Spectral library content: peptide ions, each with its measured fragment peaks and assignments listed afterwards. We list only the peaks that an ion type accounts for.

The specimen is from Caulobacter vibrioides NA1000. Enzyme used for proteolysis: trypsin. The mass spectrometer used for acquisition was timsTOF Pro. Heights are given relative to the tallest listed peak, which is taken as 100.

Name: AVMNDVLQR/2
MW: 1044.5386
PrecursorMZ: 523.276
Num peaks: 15
302.1483 4 b3
303.1783 11 y2
399.2335 13 y3-17
416.2624 23 y3
429.7125 7 y7-17^2
487.7569 4 y8^2
514.1957 4 b5-17
515.3301 28 y4
612.2918 3 b6-18
630.3587 55 y5
727.3719 4 y6-17
744.3977 100 y6
858.4205 24 y7-17
875.4432 92 y7
974.4969 3 y8
Probability: 0.99

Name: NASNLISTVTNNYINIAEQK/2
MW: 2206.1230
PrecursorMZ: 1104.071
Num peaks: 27
258.1436 1 y2-17
273.1165 3 b3
275.1742 1 y2
369.1518 1 b4-18
404.2184 3 y3
475.2496 12 y4
483.2188 2 b5-17
500.2457 11 b5
585.3350 4 a6
588.3332 4 y5
595.2995 7 y10-17^2
613.3322 21 b6
700.3641 2 b7
702.3796 12 y6
783.4070 3 b8-18
801.4117 3 b8
815.4625 2 y7
882.4626 10 b9-18
900.4776 8 b9
1001.5350 1 b10
1047.0417 2 y19^2
1075.5217 2 y9-17
1092.5621 3 y9
1206.6040 2 y10
1307.6575 7 y11
1392.6704 1 b13
2207.1289 100 prec
Probability: 0.99

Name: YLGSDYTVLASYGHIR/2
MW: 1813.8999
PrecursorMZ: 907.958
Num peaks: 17
277.1518 6 b2
334.1762 5 b3
364.1841 5 int. YTV
482.2820 7 y4
518.2216 6 b5-18
645.3501 6 y5
732.3575 7 y13-18^2
732.3803 30 y6
786.3948 5 y7-17
800.3502 3 b7
803.4119 26 y7
899.4125 6 b8
916.4991 7 y8
1015.5589 13 y9
1116.6316 4 y10
1538.7749 24 y14
1814.9006 100 prec
Probability: 0.99